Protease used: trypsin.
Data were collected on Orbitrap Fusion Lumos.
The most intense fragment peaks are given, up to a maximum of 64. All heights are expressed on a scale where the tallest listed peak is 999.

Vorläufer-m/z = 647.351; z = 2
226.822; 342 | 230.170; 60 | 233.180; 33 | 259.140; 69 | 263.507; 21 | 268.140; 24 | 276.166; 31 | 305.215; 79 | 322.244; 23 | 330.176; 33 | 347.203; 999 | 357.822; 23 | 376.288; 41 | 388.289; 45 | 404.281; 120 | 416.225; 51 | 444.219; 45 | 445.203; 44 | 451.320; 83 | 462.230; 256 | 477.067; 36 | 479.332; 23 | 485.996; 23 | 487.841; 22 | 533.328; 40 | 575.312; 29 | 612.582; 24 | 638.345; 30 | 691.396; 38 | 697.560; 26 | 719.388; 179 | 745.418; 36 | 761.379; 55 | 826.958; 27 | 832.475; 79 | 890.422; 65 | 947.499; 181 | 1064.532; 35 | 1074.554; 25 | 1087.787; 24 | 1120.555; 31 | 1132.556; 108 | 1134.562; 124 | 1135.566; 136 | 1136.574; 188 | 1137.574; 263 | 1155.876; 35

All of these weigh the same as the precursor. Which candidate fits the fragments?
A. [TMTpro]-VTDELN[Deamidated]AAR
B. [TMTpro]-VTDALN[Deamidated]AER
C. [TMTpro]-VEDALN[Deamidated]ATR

Select C ([TMTpro]-VEDALN[Deamidated]ATR). b and y ion matches: 2 for A, 3 for B and 11 for C.

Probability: 99%
Ions assigned: 276.166 -> y2, 347.203 -> y3, 462.230 -> y4, 575.312 -> y5, 761.379 -> y7, 890.422 -> y8, 404.281 -> b1, 533.328 -> b2, 719.388 -> b4, 832.475 -> b5, 947.499 -> b6, 259.140 -> y2-NH3, 330.176 -> y3-NH3, 444.219 -> y4-H2O, 445.203 -> y4-NH3, 376.288 -> a1, 691.396 -> a4, 638.345 -> precursor-H2O 2+, 305.215 -> cleaved tag